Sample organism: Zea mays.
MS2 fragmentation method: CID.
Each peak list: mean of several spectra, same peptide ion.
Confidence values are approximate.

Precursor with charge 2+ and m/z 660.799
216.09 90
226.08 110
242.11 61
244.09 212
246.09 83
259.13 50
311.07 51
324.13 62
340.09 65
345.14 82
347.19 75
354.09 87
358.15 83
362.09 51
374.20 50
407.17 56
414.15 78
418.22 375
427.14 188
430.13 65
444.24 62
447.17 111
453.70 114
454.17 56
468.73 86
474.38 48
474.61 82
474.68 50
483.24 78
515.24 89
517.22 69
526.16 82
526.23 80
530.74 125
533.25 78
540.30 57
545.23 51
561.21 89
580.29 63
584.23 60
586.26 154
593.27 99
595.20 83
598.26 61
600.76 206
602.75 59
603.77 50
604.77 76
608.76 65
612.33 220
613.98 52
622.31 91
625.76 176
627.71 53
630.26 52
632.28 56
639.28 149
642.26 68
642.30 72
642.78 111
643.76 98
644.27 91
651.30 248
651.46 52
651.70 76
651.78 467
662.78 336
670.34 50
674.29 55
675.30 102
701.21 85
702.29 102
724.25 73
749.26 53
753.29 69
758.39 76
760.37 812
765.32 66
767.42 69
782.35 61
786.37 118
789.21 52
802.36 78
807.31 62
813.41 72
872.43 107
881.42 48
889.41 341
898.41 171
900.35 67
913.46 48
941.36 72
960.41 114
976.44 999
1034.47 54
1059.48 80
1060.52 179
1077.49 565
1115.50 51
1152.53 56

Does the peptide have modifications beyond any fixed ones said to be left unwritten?
No modification to report.

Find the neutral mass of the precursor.
1319.583 Da, which is the difference m/z − 1.00728 multiplied by 2.

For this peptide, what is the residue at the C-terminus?
K, that is, lysine.

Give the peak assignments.
347.19 → y3 +AEK
418.22 → y4 +A
533.25 → y5 +D
760.37 → y7 +VQ
889.41 → y8 +E
976.44 → y9 +S
1077.49 → y10 +T
603.77 → y11^2+ +E
244.09 → b2 +NE
345.14 → b3 +T
561.21 → b5 +SE
259.13 → y2-NH3
515.24 → y5-H2O
644.27 → y6-NH3
1059.48 → y10-H2O
530.74 → y10-NH3^2+
226.08 → b2-H2O
414.15 → b4-H2O
642.26 → b6-H2O
216.09 → a2
651.78 → prec-H2O^2+
447.17 → int. ETSE

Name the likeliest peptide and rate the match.
NETSEVQDAAEK, confident

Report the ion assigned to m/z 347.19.
Identity of m/z 347.19: y3 - the last 3 residues (AEK), charge 1+.

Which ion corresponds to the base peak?
m/z 976.44, ion y9, the last 9 residues (SEVQDAAEK), charge 1+.

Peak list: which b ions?
b2, b3 and b5.

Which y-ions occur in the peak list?
y3, y4, y5, y7, y8, y9, y10 and y11.